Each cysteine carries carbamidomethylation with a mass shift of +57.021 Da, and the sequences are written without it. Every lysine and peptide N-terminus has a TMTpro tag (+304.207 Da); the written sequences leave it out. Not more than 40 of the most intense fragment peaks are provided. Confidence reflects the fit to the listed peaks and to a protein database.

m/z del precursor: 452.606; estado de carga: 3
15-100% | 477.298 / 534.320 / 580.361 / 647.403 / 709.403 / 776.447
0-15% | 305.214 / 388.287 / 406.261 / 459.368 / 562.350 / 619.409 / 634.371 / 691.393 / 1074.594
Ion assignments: 305.214 cleaved tag; 406.261 b1; 477.298 b2; 534.320 b3; 562.350 y2-H2O; 580.361 y2; 619.409 a4; 647.403 b4; 691.393 y3-H2O; 709.403 y3; 776.447 b5
Shortlist: {"TAGLEEK": 0.99}
PTMs: only the fixed ones
Chemical formula: C47[13C]14H104N10[15N]4O19
Share of listed intensity explained: 93%
Cleavages seen: 5 of 6
Precursor neutral mass: 1354.796 Da

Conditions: Sample origin: Homo sapiens. Sample conditions: run type: fraction series; extract: whole proteome (no phospho-enrichment); tmt channels: vehicle (DMSO) or ALK inhibitor (AL1), monoculture or coculture with fibroblasts, 4 replicates each; fraction: 11. The enzyme used for digestion was trypsin. The experiment used Q Exactive as its mass spectrometer.